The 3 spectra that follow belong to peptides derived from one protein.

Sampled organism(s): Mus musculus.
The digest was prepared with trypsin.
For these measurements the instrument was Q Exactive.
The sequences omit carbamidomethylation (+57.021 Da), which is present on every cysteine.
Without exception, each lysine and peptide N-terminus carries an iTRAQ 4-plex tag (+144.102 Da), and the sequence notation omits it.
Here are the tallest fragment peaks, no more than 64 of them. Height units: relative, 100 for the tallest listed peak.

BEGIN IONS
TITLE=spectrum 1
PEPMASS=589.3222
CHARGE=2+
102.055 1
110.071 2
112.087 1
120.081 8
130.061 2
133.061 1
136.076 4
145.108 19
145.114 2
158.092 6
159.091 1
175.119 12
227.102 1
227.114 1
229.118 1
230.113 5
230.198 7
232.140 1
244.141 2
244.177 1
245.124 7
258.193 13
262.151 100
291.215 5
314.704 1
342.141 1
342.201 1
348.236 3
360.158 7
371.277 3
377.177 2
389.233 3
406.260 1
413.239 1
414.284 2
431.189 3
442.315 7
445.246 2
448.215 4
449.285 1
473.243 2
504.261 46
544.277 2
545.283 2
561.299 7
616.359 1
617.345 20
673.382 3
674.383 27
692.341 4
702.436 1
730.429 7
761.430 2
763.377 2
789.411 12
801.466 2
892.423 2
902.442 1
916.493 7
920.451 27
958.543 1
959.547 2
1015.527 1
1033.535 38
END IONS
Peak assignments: 175.119 -> y1, 262.151 -> y2, 377.177 -> y3, 448.215 -> y4, 561.299 -> y5, 674.383 -> y6, 789.411 -> y7, 920.451 -> y8, 258.193 -> b1, 389.233 -> b2, 504.261 -> b3, 617.345 -> b4, 730.429 -> b5, 801.466 -> b6, 916.493 -> b7, 158.092 -> y1-NH3, 244.141 -> y2-H2O, 245.124 -> y2-NH3, 431.189 -> y4-NH3, 544.277 -> y5-NH3, 902.442 -> y8-H2O, 230.198 -> a1, 702.436 -> a5, 229.118 -> internal DL, 342.201 -> internal DLL, 360.158 -> internal MDL, 413.239 -> internal DLLA, 473.243 -> internal MDLL, 112.087 -> immonium R-NH3, 145.108 -> intact tag
Top hit: LMDLLADSR, confident

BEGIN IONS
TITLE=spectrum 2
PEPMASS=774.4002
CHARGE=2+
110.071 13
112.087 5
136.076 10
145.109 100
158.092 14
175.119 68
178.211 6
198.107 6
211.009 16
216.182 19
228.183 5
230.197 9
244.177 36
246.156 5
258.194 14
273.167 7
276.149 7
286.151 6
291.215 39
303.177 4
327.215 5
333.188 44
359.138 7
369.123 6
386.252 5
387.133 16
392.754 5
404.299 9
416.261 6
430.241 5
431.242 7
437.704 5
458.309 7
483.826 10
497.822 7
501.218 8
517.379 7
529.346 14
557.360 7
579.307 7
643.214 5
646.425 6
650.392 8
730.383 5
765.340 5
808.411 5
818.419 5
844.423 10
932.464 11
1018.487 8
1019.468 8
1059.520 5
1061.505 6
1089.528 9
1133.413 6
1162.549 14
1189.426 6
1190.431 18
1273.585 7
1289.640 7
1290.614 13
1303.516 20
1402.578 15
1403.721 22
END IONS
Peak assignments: 175.119 -> y1, 303.177 -> y2, 416.261 -> y3, 529.346 -> y4, 818.419 -> y6, 932.464 -> y7, 1061.505 -> y8, 1162.549 -> y9, 1290.614 -> y10, 258.194 -> b1, 386.252 -> b2, 730.383 -> b5, 1019.468 -> b7, 158.092 -> y1-NH3, 286.151 -> y2-NH3, 1273.585 -> y10-NH3, 230.197 -> a1, 112.087 -> immonium R-NH3, 145.109 -> intact tag
Top hit: LQTENCELLQR, confident

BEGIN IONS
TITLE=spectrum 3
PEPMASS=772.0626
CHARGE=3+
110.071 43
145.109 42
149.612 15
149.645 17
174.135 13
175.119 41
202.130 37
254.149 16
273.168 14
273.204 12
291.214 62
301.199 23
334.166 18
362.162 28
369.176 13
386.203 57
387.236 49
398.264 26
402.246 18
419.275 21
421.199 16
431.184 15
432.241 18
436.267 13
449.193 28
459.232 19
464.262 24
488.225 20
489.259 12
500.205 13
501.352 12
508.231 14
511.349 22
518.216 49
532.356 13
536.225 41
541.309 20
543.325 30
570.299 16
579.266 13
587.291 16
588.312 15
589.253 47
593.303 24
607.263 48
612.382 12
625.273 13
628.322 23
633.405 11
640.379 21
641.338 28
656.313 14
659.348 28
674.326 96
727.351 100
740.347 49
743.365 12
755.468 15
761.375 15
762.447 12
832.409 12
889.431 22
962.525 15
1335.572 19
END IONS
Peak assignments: 291.214 -> y1, 419.275 -> y2, 532.356 -> y3, 633.405 -> y4, 762.447 -> y5, 962.525 -> y7, 202.130 -> b1, 301.199 -> b2, 432.241 -> b3, 489.259 -> b4, 761.375 -> b7, 832.409 -> b8, 889.431 -> b9, 402.246 -> y2-NH3, 743.365 -> b7-H2O, 174.135 -> a1, 273.204 -> a2, 110.071 -> immonium H, 145.109 -> intact tag
Top hit: GVMGGQSAGPQHTEAETIQK, confident

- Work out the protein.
  General vesicular transport factor p115 (Uso1, Q9Z1Z0).

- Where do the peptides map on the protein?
  GVMGGQSAGPQHTEAETIQK (6-25), LMDLLADSR (171-179), LQTENCELLQR (811-821).

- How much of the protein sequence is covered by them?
  Coverage by residue: 40 of 959 (4%).